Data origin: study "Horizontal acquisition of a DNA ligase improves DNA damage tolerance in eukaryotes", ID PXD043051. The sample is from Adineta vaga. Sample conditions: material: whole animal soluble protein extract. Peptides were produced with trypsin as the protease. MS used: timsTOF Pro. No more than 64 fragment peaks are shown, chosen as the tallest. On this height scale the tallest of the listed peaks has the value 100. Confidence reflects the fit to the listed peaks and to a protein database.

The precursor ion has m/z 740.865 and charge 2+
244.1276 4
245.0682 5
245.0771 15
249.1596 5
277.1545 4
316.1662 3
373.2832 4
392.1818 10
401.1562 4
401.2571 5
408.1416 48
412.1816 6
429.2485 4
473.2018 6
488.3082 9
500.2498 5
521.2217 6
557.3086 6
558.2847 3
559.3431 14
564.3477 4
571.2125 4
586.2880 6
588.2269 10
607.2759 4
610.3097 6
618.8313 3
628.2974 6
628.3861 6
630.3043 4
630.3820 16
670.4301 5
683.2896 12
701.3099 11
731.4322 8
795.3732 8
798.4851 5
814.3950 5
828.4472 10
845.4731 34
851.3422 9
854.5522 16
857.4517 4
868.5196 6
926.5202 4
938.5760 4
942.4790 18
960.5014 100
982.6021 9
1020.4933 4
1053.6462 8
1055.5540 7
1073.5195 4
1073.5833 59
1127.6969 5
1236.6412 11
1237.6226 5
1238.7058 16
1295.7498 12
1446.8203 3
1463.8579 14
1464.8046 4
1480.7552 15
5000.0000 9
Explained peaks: 373.2832 y3 +IIK | 488.3082 y4 +D | 559.3431 y5 +A | 630.3820 y6 +A | 731.4322 y7 +T | 845.4731 y8 +N | 960.5014 y9 +D | 1073.5833 y10 +I | 1236.6412 y11 +Y | 618.8313 y11^2 | 245.0771 b2 +DE | 408.1416 b3 +Y | 521.2217 b4 +I | 851.3422 b7 +DNT | 828.4472 y8-NH3 | 942.4790 y9-H2O | 610.3097 y11-NH3^2 | 244.1276 TAA internal | 249.1596 YI-CO internal | 277.1545 YI internal | 392.1818 YID internal
Putative peptide: DEYIDNTAADIIK
Confidence in the match: near certain, 99%
Alternative assignments: none close
Elemental formula: C64H101N15O25
Matched intensity: 58%
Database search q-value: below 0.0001
Precursor neutral mass: 1479.715 Da